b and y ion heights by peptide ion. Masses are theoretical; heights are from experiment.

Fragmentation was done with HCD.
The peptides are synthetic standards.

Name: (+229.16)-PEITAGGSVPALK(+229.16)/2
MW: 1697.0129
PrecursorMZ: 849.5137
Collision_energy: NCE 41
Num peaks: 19
327.223 20 b1
376.276 579 y1
456.266 999 b2
489.360 290 y2
560.397 70 y3
569.350 330 b3
657.450 969 y4
670.397 290 b4
741.434 150 b5
756.518 60 y5
798.456 110 b6
855.477 180 b7
900.572 30 y7
942.509 380 b8
957.593 60 y8
1028.630 30 y9
1041.578 110 b9
1129.678 20 y10
1209.668 20 b11

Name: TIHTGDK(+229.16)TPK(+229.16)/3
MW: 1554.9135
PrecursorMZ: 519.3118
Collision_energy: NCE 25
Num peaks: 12
215.139 88 b2
352.198 382 b3
376.276 88 y1
453.246 147 b4
466.321 147 y4^2+
473.328 294 y2
491.780 88 b7^2+
523.834 88 y5^2+
542.303 323 b8^2+
552.345 587 y6^2+
602.869 999 y7^2+
671.398 676 y8^2+

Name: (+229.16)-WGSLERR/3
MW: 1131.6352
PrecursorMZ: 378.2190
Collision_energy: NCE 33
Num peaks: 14
166.114 779 y2^2+
175.119 999 y1
230.635 60 y3^2+
330.693 70 y5^2+
331.220 120 y2
359.204 320 y6^2+
416.250 140 b1
460.263 90 y3
473.271 649 b2
479.769 310 b6^2+
560.303 859 b3
673.387 170 b4
717.400 120 y6
802.430 220 b5

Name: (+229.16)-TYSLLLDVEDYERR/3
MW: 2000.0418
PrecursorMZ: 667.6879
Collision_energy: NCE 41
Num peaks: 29
175.119 659 y1
230.635 20 y3^2+
312.167 619 y4^2+
331.218 310 b1
369.680 160 y5^2+
434.201 60 y6^2+
460.263 30 y3
483.736 450 y7^2+
494.281 250 b2
541.249 30 y8^2+
581.313 979 b3
597.791 40 y9^2+
623.326 130 y4
654.333 40 y10^2+
694.397 999 b4
710.875 20 y11^2+
738.353 70 y5
754.391 40 y12^2+
807.481 490 b5
835.922 30 y13^2+
867.396 50 y6
913.972 20 b13^2+
920.565 60 b6
966.464 60 y7
1035.592 250 b7
1081.491 40 y8
1194.575 30 y9
1307.659 10 y10
1378.730 20 b10

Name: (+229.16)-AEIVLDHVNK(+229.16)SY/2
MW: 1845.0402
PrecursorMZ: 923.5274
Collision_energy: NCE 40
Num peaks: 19
182.081 20 y1
301.207 300 b1
430.250 999 b2
543.334 599 b3
626.371 110 y3
642.402 450 b4
652.364 280 y9^2+
740.414 240 y4
755.486 150 b5
789.474 30 b10^2+
839.482 120 y5
870.513 569 b6
976.541 170 y6
1007.572 110 b7
1091.568 60 y7
1106.641 30 b8
1204.652 40 y8
1220.684 20 b9
1303.721 20 y9

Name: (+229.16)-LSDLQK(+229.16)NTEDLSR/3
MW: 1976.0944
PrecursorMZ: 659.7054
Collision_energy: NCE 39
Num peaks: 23
175.119 549 y1
262.151 100 y2
343.254 250 b1
375.235 999 y3
430.286 100 b2
490.262 160 y4
545.313 619 b3
572.361 160 b6^2+
596.330 50 y8^2+
619.305 40 y5
629.382 100 b7^2+
658.397 120 b4
679.906 40 b8^2+
716.901 230 y10^2+
720.352 50 y6
744.427 60 b9^2+
774.415 30 y11^2+
786.456 80 b5
801.941 400 b10^2+
817.931 100 y12^2+
834.395 60 y7
858.483 30 b11^2+
901.999 120 b12^2+

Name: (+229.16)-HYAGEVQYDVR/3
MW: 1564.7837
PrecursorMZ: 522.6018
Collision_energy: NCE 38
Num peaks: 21
175.119 170 y1
184.118 50 b1^2+
265.650 180 b2^2+
274.187 999 y2
301.168 110 b3^2+
329.679 240 b4^2+
367.229 809 b1
389.214 100 y3
394.200 200 b5^2+
443.735 20 b6^2+
530.292 250 b2
552.278 170 y4
601.330 160 b3
658.351 210 b4
680.336 250 y5
779.405 130 y6
787.394 390 b5
886.462 50 b6
908.447 20 y7
965.469 80 y8
1036.506 10 y9

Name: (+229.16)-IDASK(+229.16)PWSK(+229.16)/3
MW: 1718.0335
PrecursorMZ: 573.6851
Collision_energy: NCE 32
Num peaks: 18
343.254 200 b1
373.724 70 y4^2+
376.276 150 y1
458.281 500 b2
463.308 190 y2
487.308 999 b5^2+
529.318 60 b3
535.834 50 b6^2+
552.352 140 y5^2+
595.869 160 y6^2+
616.350 60 b4
628.874 130 b7^2+
631.387 879 y7^2+
649.387 70 y3
672.390 60 b8^2+
688.901 400 y8^2+
746.440 569 y4
973.608 40 b5

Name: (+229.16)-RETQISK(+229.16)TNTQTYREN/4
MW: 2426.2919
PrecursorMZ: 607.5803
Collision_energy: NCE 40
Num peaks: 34
133.061 302 y1
193.639 289 b1^2+
258.161 408 b2^2+
262.103 39 y2
308.684 302 b3^2+
372.714 723 b4^2+
386.271 131 b1
418.204 171 y3
429.256 263 b5^2+
434.603 250 b7^3+
468.285 237 b8^3+
472.772 197 b6^2+
506.300 999 b9^3+
515.314 53 b2
539.982 592 b10^3+
581.268 250 y4
582.669 973 b11^3+
616.362 920 b3
651.401 145 b7^2+
670.706 302 b13^3+
682.315 973 y5
701.925 105 b8^2+
742.389 302 y10^2+
744.420 315 b4
758.946 263 b9^2+
785.905 473 y11^2+
810.374 447 y6
842.447 171 y12^2+
857.504 105 b5
873.499 118 b11^2+
911.422 342 y7
944.536 158 b6
1025.465 223 y8
1126.512 171 y9

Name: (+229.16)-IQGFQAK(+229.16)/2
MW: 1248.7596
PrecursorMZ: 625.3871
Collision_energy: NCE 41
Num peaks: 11
343.254 759 b1
376.276 999 y1
447.313 569 y2
471.313 480 b2
528.334 210 b3
575.371 150 y3
675.403 200 b4
779.461 410 y5
803.461 430 b5
874.498 130 b6
907.520 210 y6

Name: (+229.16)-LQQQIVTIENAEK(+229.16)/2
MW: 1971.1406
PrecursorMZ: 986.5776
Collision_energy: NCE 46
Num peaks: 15
343.254 999 b1
376.276 589 y1
471.313 919 b2
505.318 160 y2
576.355 150 y3
599.371 739 b3
690.398 130 y4
727.430 999 b4
819.441 90 y5
840.514 300 b5
932.525 40 y6
939.582 130 b6
1033.573 40 y7
1040.630 60 b7
1132.641 30 y8

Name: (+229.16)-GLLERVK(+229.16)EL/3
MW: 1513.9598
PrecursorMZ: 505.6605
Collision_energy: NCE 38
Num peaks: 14
132.102 70 y1
287.192 170 b1
399.755 400 b5^2+
400.276 669 b2
437.290 539 y5^2+
449.290 50 b6^2+
501.811 70 y6^2+
513.360 999 b3
558.353 180 y7^2+
614.895 270 y8^2+
618.402 649 y3
642.402 529 b4
717.471 430 y4
897.572 60 b6

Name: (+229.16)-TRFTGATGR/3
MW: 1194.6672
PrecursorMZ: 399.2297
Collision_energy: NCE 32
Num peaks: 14
175.119 869 y1
232.140 120 y2
244.163 230 b2^2+
331.218 70 b1
333.188 250 y3
396.732 140 b5^2+
404.225 290 y4
432.250 100 b6^2+
433.236 70 y8^2+
461.247 999 y5
482.774 220 b7^2+
511.285 290 b8^2+
562.294 460 y6
709.363 260 y7

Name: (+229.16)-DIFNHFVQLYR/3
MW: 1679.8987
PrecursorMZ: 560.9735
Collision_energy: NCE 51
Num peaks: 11
175.119 250 y1
338.182 60 y2
345.197 999 b1
428.729 30 b5^2+
451.266 50 y3
458.281 500 b2
579.325 60 y4
605.350 300 b3
678.393 110 y5
719.393 290 b4
825.462 50 y6